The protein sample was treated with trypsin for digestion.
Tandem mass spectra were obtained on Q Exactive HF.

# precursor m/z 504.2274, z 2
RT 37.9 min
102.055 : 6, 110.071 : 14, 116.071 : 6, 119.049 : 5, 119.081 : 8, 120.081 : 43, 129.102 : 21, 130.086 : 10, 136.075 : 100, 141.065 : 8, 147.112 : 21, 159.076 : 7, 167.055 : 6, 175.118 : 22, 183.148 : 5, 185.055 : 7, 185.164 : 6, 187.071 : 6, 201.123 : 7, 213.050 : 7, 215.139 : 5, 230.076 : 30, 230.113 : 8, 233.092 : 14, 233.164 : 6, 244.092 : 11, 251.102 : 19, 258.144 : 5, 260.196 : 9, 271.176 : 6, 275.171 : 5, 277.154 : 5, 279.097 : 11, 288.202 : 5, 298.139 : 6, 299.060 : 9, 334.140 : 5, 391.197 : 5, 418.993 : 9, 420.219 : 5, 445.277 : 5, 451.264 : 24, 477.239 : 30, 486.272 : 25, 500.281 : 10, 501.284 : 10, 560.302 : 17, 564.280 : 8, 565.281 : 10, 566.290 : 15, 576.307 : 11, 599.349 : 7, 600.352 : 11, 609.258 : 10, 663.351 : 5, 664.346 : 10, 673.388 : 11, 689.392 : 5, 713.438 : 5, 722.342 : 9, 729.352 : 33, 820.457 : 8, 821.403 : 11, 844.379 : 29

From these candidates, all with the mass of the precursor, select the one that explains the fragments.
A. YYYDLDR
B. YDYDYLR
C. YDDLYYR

B, sequence YDYDYLR.

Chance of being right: 99%
Peak labels: 136.075 imm(Y) | 175.118 y1 | 251.102 a2 | 271.176 y2-NH3 | 279.097 b2 | 288.202 y2 | 451.264 y3 | 566.290 y4 | 729.352 y5 | 844.379 y6
Probable second peptide in the scan: NEIHDIVLVGGSTR (3+), giving 244.092 b2 | 420.219 y4 | 477.239 y5 | 576.307 y6 | 609.258 b5 | 689.392 y7 | 722.342 b6